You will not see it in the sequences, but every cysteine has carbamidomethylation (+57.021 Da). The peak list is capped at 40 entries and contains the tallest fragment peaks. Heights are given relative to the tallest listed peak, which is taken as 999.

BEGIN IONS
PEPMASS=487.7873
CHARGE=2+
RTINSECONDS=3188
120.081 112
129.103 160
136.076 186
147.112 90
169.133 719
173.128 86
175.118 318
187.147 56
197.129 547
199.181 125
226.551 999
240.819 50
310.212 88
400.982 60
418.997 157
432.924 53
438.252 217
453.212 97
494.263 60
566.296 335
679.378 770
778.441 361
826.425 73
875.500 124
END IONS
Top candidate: VPVLLYDR, high, 99%
Modifications: none | Chemical formula: C46H75N11O12 | Intensity explained: 64% | Bonds covered: 6 of 7 | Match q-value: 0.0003 | Observed mass: 973.560 Da | Residues the ladder does not order: Y6-D7
Labelled peaks: imm Y (136.076), a2 (169.133), y1 (175.118), b2 (197.129), int(PVL) (310.212), y7^2 (438.252), y3 (453.212), y4 (566.296), y5 (679.378), y6 (778.441), y7 (875.500)

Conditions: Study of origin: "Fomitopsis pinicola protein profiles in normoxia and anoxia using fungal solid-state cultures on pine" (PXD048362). The biological source of the sample is Fomitopsis pinicola. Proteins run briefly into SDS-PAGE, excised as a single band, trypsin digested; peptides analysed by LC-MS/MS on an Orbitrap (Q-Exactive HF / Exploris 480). enzyme=trypsin. Instrument used: Orbitrap Exploris 480.